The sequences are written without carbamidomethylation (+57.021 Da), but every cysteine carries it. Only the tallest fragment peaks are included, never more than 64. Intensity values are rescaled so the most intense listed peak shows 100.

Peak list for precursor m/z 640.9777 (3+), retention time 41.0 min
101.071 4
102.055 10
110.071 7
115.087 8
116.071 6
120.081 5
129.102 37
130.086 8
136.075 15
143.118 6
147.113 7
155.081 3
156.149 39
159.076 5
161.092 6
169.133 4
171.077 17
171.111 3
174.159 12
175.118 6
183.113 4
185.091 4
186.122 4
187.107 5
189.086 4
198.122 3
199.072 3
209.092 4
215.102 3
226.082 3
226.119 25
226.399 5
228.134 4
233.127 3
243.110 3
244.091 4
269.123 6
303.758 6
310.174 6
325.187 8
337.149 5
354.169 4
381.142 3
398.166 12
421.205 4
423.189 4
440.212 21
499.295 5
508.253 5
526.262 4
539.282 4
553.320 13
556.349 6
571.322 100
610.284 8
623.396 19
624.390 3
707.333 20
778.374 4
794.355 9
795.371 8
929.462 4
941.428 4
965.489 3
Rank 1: STEPQVDVTGLSPGNEYK (confidence 90%)
Calculated mass: 1919.9113 Da
Intensity explained: 27%
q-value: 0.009
Protein match: Bent, isoform F (bt, D1YSG0)
Residues: 4832-4849
Taxon: Drosophila melanogaster
Annotation: [(129.102, "y(1)-H2O"), (707.333, "y(6)"), (171.077, "b(2)-H2O"), (136.075, "imm Y"), (102.055, "imm E"), (794.355, "y(7)"), (130.086, "y(1)-NH3"), (610.284, "y(5)"), (147.113, "y(1)"), (161.092, "a(2)"), (310.174, "y(2)"), (354.169, "y(6)^2"), (101.071, "imm Q"), (189.086, "b(2)"), (421.205, "y(3)-H2O")]

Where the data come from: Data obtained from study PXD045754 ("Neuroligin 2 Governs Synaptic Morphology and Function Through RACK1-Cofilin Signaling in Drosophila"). The sample is from Drosophila melanogaster. Pull-down of protein complexes from Drosophila adult head lysates with GFP-Trap agarose or GST antibody plus Protein A/G agarose; trypsin digestion; LC-MS/MS on Q Exactive; searched against UniProt Drosophila proteins. The sample: extract: affinity pull-down. Peptides were generated by digestion with trypsin. The mass spectrometer used was Q Exactive, with HCD as the fragmentation method.